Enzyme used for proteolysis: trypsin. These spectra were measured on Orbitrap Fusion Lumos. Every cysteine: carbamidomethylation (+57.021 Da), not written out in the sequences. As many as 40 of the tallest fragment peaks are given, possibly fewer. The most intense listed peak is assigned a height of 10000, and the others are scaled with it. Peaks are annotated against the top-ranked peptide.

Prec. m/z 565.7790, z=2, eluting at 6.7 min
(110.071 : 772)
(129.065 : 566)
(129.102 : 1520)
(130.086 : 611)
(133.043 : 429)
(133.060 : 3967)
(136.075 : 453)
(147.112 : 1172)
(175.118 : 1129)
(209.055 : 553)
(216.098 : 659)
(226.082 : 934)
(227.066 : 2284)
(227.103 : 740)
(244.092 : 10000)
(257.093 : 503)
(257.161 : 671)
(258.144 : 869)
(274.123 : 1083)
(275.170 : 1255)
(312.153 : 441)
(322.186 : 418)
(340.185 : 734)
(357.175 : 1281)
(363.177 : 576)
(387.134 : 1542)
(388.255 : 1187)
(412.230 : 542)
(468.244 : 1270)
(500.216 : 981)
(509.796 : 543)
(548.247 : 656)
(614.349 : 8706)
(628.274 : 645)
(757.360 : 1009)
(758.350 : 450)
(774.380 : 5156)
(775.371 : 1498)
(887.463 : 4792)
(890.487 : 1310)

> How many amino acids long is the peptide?
Length: 9 residues.

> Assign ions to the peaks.
129.102: y1-H2O
130.086: y1-NH3
133.043: imm C(cam)
147.112: y1
216.098: a2
226.082: b2-H2O
227.066: b2-NH3
227.103: internal PE
244.092: b2
257.161: y2-H2O
258.144: y2-NH3
274.123: internal IC
275.170: y2
340.185: internal PEI
357.175: b3
387.134: internal CPE
388.255: y3
468.244: internal PEIQ
500.216: internal ICPE
614.349: y5
757.360: y6-NH3
774.380: y6
887.463: y7

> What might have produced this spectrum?
DQICPEIQK
ID confidence: 99%
Alternative assignments: none

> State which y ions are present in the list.
y1, y2, y3, y5, y6 and y7.